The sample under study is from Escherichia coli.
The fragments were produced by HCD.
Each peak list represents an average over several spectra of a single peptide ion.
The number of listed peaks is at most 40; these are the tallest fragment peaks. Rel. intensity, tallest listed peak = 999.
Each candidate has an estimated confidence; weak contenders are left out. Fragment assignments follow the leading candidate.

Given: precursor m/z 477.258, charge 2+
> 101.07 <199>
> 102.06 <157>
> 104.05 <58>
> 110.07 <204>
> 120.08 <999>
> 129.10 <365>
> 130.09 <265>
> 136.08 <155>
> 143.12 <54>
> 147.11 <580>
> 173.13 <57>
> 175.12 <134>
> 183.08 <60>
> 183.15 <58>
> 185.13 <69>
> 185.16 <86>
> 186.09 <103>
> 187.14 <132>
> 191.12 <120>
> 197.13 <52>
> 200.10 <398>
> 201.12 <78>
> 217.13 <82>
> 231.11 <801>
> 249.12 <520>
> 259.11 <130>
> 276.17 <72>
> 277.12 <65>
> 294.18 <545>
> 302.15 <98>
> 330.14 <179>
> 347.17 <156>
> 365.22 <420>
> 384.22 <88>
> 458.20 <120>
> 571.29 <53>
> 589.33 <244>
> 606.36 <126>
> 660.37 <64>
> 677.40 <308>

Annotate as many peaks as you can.
y1	147.11
y2	294.18
y3	365.22
y5	606.36
y6	677.40
b2	277.12
y1-H2O	129.10
y1-NH3	130.09
y2-H2O	276.17
y5-NH3	589.33
y6-NH3	660.37
b2-H2O	259.11
b3-H2O	330.14
b4-H2O	458.20
b5-H2O	571.29
a1	102.06
a2	249.12
int LA	185.13
int AQ	200.10
int FAQ	347.17
int AQLA	384.22
Q immonium	101.07
F immonium	120.08

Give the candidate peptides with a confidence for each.
* EFAQLAFK, probability 99%

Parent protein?
Medium/long-chain acyl-CoA thioesterase YigI (yigI, P0ADP2), residues 38 to 45.

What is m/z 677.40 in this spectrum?
mz=677.40; ion=y6; description=the last 6 residues (AQLAFK), charge 1+